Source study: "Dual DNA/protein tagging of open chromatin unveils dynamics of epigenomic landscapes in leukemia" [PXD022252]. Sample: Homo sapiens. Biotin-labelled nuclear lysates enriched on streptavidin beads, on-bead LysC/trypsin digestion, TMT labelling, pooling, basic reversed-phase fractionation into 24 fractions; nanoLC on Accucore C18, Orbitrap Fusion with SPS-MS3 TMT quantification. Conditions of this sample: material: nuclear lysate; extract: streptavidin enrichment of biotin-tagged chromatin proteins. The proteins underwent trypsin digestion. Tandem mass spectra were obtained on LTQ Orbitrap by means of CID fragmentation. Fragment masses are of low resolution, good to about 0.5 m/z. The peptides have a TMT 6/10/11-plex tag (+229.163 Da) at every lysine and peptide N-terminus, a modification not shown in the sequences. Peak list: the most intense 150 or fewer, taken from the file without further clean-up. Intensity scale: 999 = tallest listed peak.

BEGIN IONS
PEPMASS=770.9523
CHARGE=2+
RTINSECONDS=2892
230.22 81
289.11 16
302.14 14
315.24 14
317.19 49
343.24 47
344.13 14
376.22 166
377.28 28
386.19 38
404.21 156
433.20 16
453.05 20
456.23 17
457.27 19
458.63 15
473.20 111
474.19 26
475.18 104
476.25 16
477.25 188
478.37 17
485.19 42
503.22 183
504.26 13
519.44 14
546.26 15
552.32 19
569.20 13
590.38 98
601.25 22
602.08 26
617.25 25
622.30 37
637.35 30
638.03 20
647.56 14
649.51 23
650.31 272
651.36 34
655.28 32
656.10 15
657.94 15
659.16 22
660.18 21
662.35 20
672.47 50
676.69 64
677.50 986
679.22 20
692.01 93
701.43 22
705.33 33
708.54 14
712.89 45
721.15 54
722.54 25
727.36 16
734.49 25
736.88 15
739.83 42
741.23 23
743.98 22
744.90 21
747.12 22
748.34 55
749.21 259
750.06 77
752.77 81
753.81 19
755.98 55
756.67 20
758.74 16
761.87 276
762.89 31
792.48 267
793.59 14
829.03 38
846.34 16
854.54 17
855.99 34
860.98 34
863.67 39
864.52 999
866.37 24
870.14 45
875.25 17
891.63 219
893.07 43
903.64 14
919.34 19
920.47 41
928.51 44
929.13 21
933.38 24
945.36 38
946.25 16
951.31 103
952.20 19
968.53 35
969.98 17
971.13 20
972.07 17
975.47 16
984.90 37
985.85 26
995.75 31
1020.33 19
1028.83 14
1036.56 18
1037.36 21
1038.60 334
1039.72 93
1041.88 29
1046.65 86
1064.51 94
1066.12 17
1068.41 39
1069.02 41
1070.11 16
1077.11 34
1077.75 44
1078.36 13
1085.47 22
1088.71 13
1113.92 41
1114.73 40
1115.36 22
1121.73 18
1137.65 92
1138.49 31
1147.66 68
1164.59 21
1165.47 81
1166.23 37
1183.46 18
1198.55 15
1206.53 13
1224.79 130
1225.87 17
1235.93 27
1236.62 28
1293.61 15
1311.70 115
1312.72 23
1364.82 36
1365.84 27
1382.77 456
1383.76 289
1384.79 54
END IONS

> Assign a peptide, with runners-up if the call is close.
SSVFVDSLTK 99%

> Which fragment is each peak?
- b1+, 317.19
- y1+ or a2+, 376.22
- b2-H2O+, 386.19
- b2+, 404.21
- a3+, 475.18
- y2+, 477.25
- y2+ M+1, 478.37
- b3-H2O+, 485.19
- b3+, 503.22
- b3+ M+1, 504.26
- y3+, 590.38
- a4+, 622.30
- b4+, 650.31
- b4+ M+1, 651.36
- y4+, 677.50
- prec-H2O++, 761.87
- y5+, 792.48
- y5+ M+1, 793.59
- b6+, 864.52
- y6+, 891.63
- b7-H2O+, 933.38
- y7+, 1038.60
- y7+ M+1, 1039.72
- b8-H2O+, 1046.65
- b8+, 1064.51
- y8+, 1137.65
- y8+ M+1, 1138.49
- b9-H2O+, 1147.66
- b9+, 1165.47
- y9+, 1224.79
- y9+ M+1, 1225.87

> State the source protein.
Filamin-A (FLNA, P21333), residues 2531 to 2540.

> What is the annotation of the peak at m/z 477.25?
The ion y2+ accounts for m/z 477.25: the last 2 residues (TK), charge 1+.

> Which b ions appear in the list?
b1, b2, b3, b4, b6, b8 and b9.